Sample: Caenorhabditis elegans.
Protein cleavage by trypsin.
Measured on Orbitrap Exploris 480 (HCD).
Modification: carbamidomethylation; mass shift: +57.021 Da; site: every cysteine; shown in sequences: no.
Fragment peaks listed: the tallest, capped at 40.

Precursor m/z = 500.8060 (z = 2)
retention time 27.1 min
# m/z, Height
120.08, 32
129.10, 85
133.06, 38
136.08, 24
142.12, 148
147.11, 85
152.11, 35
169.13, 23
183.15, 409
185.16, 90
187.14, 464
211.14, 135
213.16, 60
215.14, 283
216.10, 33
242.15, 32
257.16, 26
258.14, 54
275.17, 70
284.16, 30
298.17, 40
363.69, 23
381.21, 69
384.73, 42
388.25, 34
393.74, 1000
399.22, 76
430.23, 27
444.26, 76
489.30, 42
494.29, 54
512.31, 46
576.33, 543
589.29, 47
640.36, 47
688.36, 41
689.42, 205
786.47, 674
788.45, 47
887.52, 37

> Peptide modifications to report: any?
No modifications to list.

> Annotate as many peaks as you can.
y1-H2O (129.10); y1 (147.11); int. PI-CO (183.15); a2 (187.14); int. PI (211.14); b2 (215.14); int. IQ (242.15); y2-H2O (257.16); y2-NH3 (258.14); y2 (275.17); int. PIS (298.17); y7-H2O^2 (384.73); y3 (388.25); y7^2 (393.74); int. TPIS (399.22); int. STIQ (430.23); y8^2 (444.26); y4 (489.30); b5-H2O (494.29); b5 (512.31); y5 (576.33); int. PISTIQ (640.36); y6 (689.42); y7 (786.47); y8 (887.52)

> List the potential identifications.
ITPISTIQK
Match confidence: 0.99
Lower-ranked matches: none found

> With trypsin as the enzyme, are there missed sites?
None were missed.